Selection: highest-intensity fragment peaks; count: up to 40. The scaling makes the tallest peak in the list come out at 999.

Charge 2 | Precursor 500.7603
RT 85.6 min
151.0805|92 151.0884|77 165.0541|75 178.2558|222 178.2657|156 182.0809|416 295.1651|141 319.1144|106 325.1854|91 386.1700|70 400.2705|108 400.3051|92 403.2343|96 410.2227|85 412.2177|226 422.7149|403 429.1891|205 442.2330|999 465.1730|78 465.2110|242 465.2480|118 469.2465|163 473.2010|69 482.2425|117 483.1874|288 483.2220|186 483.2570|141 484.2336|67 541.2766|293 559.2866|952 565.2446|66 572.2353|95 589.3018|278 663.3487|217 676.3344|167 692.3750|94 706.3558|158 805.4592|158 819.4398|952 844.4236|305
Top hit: GVPASFFLY
Conf.: secure
Mods: none | Monoisotopic mass: 999.5066 Da | Mass error: -0.5 ppm | Backbone bonds with an ion: 6 of 8 | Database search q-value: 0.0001 | Measured neutral mass: 999.506 Da
Annotation: [(182.0809, "y1"), (295.1651, "y2"), (325.1854, "b4"), (412.2177, "b5"), (442.2330, "y3"), (541.2766, "b6-H2O"), (559.2866, "b6"), (589.3018, "y4"), (663.3487, "internal-PASFFL"), (676.3344, "y5"), (706.3558, "b7"), (819.4398, "b8"), (844.4236, "y7")]

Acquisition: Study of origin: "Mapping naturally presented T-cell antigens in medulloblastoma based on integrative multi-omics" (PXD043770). Material from Homo sapiens was analysed. Sample conditions: material: brain tumor tissue; clinical group: medulloblastoma; extract: HLA class I immunoprecipitation (W6/32). A protease was not used on the sample before the peptides were measured. Run on Orbitrap Fusion Lumos, fragmented with CID.